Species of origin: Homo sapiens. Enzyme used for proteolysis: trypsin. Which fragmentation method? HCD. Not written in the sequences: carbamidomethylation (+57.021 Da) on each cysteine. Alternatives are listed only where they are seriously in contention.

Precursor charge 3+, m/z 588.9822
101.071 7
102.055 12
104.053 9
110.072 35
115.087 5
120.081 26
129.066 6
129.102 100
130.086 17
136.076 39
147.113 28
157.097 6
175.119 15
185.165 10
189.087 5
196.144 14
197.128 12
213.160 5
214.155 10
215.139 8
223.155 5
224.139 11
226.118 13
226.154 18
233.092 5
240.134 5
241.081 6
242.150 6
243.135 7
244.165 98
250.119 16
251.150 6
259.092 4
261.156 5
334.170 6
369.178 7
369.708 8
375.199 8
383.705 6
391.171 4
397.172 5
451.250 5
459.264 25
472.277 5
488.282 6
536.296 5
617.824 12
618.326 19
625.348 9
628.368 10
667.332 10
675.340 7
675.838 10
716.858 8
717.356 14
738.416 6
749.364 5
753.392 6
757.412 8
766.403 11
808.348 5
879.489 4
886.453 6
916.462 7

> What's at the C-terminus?
K, that is, lysine.

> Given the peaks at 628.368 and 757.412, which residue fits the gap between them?
The gap comes to 129.044. The residue that fits is glutamate (E), residue mass 129.043.

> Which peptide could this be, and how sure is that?
1) MKQHAAVLEEGVLDPK (0.99)

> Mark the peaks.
{"101.071": "Q immonium", "102.055": "E immonium", "104.053": "M immonium", "110.072": "H immonium", "129.102": "y1-H2O", "130.086": "y1-NH3", "147.113": "y1", "226.154": "y2-H2O", "242.150": "int. AAV", "244.165": "y2", "334.170": "b6++", "383.705": "b7++", "472.277": "y4", "628.368": "y6", "667.332": "b6", "753.392": "y14++", "757.412": "y7", "766.403": "b7", "879.489": "b8", "886.453": "y8"}

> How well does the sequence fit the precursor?
m/z calculated: 588.9819. Resulting error: +0.4 ppm.

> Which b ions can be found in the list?
b6, b7 and b8.